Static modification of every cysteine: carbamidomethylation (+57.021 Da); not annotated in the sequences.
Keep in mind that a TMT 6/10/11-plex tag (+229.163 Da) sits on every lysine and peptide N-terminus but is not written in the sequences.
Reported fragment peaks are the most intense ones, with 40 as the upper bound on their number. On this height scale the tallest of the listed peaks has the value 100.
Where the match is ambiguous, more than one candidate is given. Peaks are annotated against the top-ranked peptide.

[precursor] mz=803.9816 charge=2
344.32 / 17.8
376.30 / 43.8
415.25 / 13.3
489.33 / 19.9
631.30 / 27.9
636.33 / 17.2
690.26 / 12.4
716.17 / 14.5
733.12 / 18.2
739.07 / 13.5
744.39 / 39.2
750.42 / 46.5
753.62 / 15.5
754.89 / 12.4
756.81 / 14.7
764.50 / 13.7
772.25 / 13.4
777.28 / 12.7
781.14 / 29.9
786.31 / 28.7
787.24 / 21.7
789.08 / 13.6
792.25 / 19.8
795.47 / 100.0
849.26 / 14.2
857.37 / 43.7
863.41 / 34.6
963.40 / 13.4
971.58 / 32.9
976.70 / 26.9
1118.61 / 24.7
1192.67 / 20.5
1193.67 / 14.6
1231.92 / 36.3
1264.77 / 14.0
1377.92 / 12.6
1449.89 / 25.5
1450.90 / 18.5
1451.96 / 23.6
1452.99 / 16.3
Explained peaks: 376.30 is y1 +K, 489.33 is y2 +I, 636.33 is y3 +F, 750.42 is y4 +N, 863.41 is y5 +L, 976.70 is y6 +L, 1192.67 is y8 +SE, 344.32 is b1 +N, 415.25 is b2 +A, 631.30 is b4 +SE, 744.39 is b5 +L, 857.37 is b6 +L, 971.58 is b7 +N, 1118.61 is b8 +F, 1231.92 is b9 +I, 1193.67 is y8 13C
Ranked matches:
- NASELLNFIK | 0.99
Modifications: only the fixed ones | Chemical formula: C68[13C]8H125N15[15N]2O20 | Calculated mass: 1605.9496 Da | Precursor mass error: -0.6 ppm | Explained intensity: 48% | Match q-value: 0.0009 | Protein's organism: Homo sapiens | Precursor neutral mass: 1605.949 Da | Peptide ends: one end was not made by the enzyme | Residues the ladder does not order: S3-E4

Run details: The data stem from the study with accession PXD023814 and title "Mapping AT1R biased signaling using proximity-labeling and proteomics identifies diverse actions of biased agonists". The sample originates from Homo sapiens. Sample details: material: cells (streptavidin-enriched proximity-labeled proteins); genotype: doxycycline-inducible AT1R-APEX overexpression; extract: biotin-streptavidin enrichment; method: TMT multiplexed labeling, Orbitrap. Digestion protease: trypsin. Note that fragmentation was by CID. Fragments were measured at unit resolution, so match them within 0.5 m/z.